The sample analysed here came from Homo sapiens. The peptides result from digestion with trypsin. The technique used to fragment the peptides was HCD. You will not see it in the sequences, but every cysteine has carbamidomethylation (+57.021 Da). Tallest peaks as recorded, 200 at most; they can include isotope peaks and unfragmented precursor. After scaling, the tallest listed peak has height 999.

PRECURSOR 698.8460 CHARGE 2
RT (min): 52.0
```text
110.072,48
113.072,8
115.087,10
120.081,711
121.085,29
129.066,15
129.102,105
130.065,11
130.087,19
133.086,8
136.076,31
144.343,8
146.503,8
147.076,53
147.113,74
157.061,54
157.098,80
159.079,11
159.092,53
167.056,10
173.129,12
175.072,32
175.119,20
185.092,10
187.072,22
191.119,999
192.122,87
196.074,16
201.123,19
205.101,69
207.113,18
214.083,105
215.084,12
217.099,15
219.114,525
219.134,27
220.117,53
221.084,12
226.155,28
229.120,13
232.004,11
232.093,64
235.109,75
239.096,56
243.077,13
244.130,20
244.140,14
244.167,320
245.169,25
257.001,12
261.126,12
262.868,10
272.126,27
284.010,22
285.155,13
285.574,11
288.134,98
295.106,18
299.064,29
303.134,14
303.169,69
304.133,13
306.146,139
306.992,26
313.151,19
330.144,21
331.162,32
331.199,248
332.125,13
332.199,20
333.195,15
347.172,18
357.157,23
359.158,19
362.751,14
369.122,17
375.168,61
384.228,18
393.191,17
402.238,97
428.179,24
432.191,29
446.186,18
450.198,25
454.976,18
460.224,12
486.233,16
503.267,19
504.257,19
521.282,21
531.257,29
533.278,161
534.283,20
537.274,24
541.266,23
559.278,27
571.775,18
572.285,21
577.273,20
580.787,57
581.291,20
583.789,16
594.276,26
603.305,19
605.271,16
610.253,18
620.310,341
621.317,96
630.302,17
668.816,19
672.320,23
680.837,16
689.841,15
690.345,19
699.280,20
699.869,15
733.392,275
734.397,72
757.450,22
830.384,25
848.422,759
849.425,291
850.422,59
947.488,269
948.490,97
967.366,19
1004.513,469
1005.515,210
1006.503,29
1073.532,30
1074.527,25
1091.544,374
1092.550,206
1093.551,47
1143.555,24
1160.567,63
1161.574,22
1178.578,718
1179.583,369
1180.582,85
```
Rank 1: AFSSGVDLSMASPK (confident, 99%)
Formula: C60H97N15O21S
Monoisotopic mass: 1395.6704 Da
Share of listed intensity explained: 87%
Neutral mass: 1395.677 Da
Explained peaks:
y1	147.11
y2	244.17
y3	331.20
y4	402.24
y5	533.28
y6	620.31
y7	733.39
y8	848.42
y9	947.49
y10	1004.51
y11	1091.54
y12	1178.58
b2	219.11
b3	306.15
b5	450.20
y1-H2O	129.10
y1-NH3	130.09
y2-H2O	226.16
y4-H2O	384.23
y11-H2O	1073.53
y11-H2O++	537.27
y12-H2O	1160.57
y12-H2O++	580.79
b3-H2O	288.13
b4-H2O	375.17
b5-H2O	432.19
b6-H2O	531.26
a2	191.12
parent-H2O++	689.84
int(SS-CO)	147.08
int(SS-H2O)	157.06
int(GV)	157.10
int(AS)	159.08
int(LS-CO)	173.13
int(SS)	175.07
int(SP)	185.09
int(LS)	201.12
int(FS-CO)	207.11
int(SSG-H2O)	214.08
int(FS-H2O)	217.10
int(DL)	229.12
int(SSG)	232.09
int(FS)	235.11
int(SGV)	244.13
int(GVD)	272.13
int(SSGV)	331.16
int(SGVD)	359.16
F immonium	120.08
F immonium isotope	121.09
a2 isotope	192.12
b2 isotope	220.12
y2 isotope	245.17
y3 isotope	332.20
y5 isotope	534.28
y12-H2O++ isotope	581.29
y6 isotope	621.32
parent-H2O++ isotope	690.35
y7 isotope	734.40
y8 isotope	849.43
y8 2nd isotope	850.42
y9 isotope	948.49
y10 isotope	1005.52
y11-H2O isotope	1074.53
y11 isotope	1092.55
y11 2nd isotope	1093.55
y12-H2O isotope	1161.57
y12 isotope	1179.58
y12 2nd isotope	1180.58